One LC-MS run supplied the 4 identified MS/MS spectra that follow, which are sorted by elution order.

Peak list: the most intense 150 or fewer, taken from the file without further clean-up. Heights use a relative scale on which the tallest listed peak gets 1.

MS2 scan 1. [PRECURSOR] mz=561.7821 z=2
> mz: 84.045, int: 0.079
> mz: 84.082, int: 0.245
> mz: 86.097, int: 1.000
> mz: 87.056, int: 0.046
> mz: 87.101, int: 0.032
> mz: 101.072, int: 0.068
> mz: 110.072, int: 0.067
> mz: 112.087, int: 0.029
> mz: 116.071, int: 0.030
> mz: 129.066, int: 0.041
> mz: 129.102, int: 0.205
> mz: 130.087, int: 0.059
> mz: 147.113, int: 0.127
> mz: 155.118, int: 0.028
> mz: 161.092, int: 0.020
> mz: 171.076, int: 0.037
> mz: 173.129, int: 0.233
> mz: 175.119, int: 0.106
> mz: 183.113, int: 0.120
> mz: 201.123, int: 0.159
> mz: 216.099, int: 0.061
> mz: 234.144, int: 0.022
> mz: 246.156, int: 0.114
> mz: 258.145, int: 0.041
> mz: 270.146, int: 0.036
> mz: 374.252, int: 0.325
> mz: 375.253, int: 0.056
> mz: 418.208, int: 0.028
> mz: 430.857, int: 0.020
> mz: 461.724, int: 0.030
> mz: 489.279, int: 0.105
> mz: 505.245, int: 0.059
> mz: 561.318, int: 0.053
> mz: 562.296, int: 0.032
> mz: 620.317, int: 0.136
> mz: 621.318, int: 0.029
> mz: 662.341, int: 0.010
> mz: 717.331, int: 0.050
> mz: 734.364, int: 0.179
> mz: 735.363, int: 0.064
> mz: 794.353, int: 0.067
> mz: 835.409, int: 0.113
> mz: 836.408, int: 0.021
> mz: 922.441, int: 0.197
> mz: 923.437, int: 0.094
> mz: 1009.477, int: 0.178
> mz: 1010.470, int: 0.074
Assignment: LSSTNMDARK [near certain]
Calculated mass: 1121.5499 Da
Peaks accounted for: 86.097 is L/I immonium, 374.252 is y3, 84.082 is K-17 immonium, 173.129 is a2, 129.102 is y1-18, 922.441 is y8, 734.364 is y6, 1009.477 is y9, 201.123 is b2, 620.317 is y5, 147.113 is y1, 183.113 is b2-18, 835.409 is y7, 489.279 is y4, 923.437 is y8+i, 735.363 is y6+i, 216.099 is int. TN, 505.245 is y9^2, 130.087 is y1-17, 375.253 is y3+i, 717.331 is y6-17, 87.056 is N immonium, 270.146 is b3-18, 87.101 is L/I immonium+i, 461.724 is y8^2, 621.318 is y5+i, 112.087 is R-17 immonium, 418.208 is y7^2, 836.408 is y7+i

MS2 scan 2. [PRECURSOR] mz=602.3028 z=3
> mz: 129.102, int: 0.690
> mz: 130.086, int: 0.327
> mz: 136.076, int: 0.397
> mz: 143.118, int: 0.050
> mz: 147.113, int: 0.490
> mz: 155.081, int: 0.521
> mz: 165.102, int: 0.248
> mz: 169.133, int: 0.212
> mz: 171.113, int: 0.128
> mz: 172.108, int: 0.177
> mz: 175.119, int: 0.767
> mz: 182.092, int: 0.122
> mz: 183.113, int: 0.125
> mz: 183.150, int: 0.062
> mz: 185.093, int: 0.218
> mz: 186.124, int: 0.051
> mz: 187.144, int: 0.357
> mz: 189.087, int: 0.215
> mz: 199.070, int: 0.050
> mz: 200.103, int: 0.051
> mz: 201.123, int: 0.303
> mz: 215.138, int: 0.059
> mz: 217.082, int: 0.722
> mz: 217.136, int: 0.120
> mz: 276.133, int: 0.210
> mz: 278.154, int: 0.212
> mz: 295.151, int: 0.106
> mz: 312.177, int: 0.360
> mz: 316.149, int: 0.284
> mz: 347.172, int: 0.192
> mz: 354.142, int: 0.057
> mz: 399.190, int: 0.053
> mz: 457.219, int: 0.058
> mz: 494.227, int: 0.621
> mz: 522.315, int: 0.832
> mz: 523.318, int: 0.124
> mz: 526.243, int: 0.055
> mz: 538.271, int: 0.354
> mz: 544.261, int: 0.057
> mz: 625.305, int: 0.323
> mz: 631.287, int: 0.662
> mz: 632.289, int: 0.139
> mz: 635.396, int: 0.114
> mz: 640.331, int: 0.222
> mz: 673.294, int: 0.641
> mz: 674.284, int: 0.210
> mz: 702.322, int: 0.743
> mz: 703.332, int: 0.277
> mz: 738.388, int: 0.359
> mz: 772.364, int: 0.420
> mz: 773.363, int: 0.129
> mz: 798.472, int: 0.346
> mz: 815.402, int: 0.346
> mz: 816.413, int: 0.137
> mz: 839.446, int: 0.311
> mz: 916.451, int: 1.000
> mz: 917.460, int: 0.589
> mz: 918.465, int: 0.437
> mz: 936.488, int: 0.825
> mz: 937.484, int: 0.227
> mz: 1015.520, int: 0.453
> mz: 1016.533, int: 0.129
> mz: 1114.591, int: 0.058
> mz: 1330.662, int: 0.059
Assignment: QAFQSEVVTLAHSEMK [near certain]
Calculated mass: 1803.8825 Da
Peaks accounted for: 916.451 is y8, 702.322 is y6, 217.082 is int. SE, 129.102 is y1-18, 631.287 is y5, 673.294 is b6-18, 494.227 is y4, 917.460 is y8+i, 147.113 is y1, 1015.520 is y9, 918.465 is y8+2i, 772.364 is b7-18, 187.144 is int. TL-28, 815.402 is y7, 130.086 is y1-17, 201.123 is int. VT, 316.149 is y5^2, 189.087 is int. SE-28, 278.154 is y2, 674.284 is b6-17, 276.133 is int. FQ, 347.172 is b3, 172.108 is a2, 632.289 is y5+i, 816.413 is y7+i, 773.363 is b7-18+i, 183.113 is int. VT-18, 182.092 is b2-18, 1330.662 is y12, 215.138 is int. TL, 457.219 is b4-18, 1114.591 is y10, 354.142 is int. HSE, 200.103 is b2, 199.070 is int. SE-18
Probable second peptide in the scan: SPLNLDQVPTLSPEHR [z=3] - 175.119 is y1, 185.093 is b2, 312.177 is y2, 538.271 is y4, 625.305 is y5, 640.331 is b6, 738.388 is y6, 936.488 is y8

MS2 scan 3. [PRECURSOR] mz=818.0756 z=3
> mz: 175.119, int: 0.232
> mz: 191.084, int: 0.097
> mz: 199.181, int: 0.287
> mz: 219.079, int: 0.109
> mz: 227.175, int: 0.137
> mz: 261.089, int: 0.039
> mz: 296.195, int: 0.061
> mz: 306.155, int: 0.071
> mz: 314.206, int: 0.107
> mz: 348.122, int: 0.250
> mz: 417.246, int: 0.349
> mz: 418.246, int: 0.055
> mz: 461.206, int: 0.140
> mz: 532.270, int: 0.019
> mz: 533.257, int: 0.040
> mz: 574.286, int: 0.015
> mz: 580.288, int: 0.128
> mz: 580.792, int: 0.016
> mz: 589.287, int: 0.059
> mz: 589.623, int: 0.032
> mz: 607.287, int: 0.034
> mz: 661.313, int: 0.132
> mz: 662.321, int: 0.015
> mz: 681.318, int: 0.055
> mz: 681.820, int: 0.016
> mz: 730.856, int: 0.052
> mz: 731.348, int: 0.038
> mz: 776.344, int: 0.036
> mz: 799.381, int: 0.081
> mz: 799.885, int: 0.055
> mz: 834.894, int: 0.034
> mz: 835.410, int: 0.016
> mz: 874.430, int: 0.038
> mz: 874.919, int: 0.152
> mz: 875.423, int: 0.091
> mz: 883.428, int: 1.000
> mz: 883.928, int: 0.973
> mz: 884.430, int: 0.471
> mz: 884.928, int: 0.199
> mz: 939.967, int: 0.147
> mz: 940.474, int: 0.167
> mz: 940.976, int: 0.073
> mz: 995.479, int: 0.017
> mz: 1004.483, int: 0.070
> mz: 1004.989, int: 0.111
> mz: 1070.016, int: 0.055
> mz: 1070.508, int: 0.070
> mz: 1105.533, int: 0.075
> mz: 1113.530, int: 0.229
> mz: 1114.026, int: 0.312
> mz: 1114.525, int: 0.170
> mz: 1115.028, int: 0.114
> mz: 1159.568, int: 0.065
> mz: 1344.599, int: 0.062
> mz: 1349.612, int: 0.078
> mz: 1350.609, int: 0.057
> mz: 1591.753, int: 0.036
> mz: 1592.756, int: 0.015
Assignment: LLSMEIPAHVSDNLRDEDIER [near certain]
Calculated mass: 2451.2064 Da
Peaks accounted for: 883.428 is y15^2, 883.928 is y15^2+i, 884.430 is y15^2+2i, 417.246 is y3, 1114.026 is y19^2+i, 199.181 is a2, 348.122 is int. SME, 175.119 is y1, 1113.530 is y19^2, 884.928 is y15^2+3i, 1114.525 is y19^2+2i, 940.474 is y16^2+i, 874.919 is y15-17^2, 939.967 is y16^2, 461.206 is int. LSME, 227.175 is b2, 661.313 is y5, 580.288 is y9^2, 1115.028 is y19^2+3i, 1004.989 is y17^2+i, 219.079 is int. SM, 314.206 is b3, 191.084 is int. SM-28, 875.423 is y15-17^2+i, 799.381 is y13^2, 940.976 is y16^2+2i, 306.155 is int. PAH, 1004.483 is y17^2, 1159.568 is y9, 1344.599 is y11-17, 296.195 is b3-18, 1070.016 is y18^2, 681.318 is y11^2, 799.885 is y13^2+i, 418.246 is y3+i, 730.856 is y12^2, 261.089 is int. ME, 874.430 is y15-18^2, 776.344 is y6, 834.894 is y14^2, 532.270 is y4, 995.479 is y17-18^2, 681.820 is y11^2+i, 580.792 is y9^2+i, 574.286 is b5, 662.321 is y5+i

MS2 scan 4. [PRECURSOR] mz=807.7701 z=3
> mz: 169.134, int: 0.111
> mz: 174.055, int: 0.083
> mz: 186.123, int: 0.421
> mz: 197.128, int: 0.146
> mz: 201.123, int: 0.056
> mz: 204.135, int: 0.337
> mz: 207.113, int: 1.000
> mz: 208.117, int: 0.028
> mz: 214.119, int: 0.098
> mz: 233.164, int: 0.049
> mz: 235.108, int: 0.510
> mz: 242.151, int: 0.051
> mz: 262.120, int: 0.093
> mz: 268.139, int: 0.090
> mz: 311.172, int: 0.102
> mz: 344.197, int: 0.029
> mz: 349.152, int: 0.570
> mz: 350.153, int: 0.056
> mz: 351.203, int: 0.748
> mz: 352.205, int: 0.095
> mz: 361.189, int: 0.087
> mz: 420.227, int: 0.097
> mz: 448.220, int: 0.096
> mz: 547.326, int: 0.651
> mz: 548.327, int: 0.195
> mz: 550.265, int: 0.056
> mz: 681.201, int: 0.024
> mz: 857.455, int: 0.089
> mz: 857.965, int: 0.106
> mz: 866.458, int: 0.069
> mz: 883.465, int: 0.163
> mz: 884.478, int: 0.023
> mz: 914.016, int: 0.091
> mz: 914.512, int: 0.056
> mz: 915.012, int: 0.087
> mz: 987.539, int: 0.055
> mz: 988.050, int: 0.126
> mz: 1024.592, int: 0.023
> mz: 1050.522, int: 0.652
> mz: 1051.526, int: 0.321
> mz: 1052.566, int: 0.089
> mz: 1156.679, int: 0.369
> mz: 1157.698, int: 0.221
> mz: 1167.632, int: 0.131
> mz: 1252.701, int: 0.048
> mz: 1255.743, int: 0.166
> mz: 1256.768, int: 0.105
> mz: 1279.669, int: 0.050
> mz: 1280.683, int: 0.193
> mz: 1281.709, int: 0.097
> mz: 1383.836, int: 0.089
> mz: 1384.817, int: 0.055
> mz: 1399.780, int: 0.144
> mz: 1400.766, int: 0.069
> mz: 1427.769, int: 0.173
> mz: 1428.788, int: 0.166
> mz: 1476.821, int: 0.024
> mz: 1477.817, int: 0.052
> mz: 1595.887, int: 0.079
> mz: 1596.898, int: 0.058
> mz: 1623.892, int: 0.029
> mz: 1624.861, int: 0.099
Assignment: SFNVFLDNTQVGSRPIVPVFGK [near certain]
Calculated mass: 2420.2852 Da
Peaks accounted for: 207.113 is a2, 351.203 is y3, 547.326 is y5, 349.152 is b3, 235.108 is b2, 186.123 is y2-18, 1156.679 is y11, 204.135 is y2, 548.327 is y5+i, 1255.743 is y12, 197.128 is int. VP, 1167.632 is y21^2, 169.134 is int. VP-28, 857.965 is y16^2+i, 214.119 is int. NV, 420.227 is a4, 448.220 is b4, 352.205 is y3+i, 262.120 is int. FN, 914.016 is y17^2, 857.455 is y16^2, 1383.836 is y13, 915.012 is y17^2+2i, 361.189 is int. FNV, 350.153 is b3+i, 914.512 is y17^2+i, 987.539 is y18^2, 344.197 is int. PVF, 208.117 is a2+i

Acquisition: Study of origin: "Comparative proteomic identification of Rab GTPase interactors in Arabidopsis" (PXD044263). Sample: Arabidopsis thaliana. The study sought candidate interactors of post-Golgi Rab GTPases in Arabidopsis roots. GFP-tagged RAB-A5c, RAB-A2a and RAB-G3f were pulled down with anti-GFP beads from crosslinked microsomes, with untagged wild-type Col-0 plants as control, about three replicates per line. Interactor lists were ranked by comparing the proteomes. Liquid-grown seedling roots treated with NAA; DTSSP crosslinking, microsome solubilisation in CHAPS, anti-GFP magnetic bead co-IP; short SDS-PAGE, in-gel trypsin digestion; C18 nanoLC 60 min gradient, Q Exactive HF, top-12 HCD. Digestion protease: trypsin.